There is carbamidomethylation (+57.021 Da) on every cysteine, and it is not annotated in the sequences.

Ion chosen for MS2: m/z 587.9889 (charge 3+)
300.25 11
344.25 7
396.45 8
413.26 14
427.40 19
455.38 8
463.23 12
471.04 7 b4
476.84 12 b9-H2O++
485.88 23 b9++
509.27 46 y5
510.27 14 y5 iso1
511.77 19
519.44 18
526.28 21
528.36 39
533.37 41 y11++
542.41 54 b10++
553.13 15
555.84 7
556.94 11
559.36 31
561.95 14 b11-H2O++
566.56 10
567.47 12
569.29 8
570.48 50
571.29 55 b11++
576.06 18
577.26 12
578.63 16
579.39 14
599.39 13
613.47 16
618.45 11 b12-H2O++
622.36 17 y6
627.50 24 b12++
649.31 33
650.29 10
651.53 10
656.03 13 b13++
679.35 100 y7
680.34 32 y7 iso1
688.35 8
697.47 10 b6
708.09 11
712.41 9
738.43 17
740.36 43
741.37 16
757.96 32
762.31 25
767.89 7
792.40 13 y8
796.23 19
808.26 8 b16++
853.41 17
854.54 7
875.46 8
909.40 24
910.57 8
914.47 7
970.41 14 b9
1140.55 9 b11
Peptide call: IGHYILGDTLGIGTFGK [99%]
Elemental formula: C82H128N20O23
Calculated monoisotopic mass: 1760.9461 Da
Intensity explained: 42%
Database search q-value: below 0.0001
Measured neutral mass: 1760.945 Da
Order not shown by the fragments: I1-Y4, G7-T9, T14-G16

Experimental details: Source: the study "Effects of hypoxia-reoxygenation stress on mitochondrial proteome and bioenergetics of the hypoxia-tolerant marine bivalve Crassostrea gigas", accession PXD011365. The sample was prepared from Magallana gigas. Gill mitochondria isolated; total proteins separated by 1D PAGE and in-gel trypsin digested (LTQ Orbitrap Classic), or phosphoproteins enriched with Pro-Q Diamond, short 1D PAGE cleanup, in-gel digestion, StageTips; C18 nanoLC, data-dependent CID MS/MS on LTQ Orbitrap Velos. Recorded for this sample: material: gill mitochondria; extract: phosphoprotein-enriched mitochondrial proteins. Protease used: trypsin. Fragment tolerance: 0.5 m/z.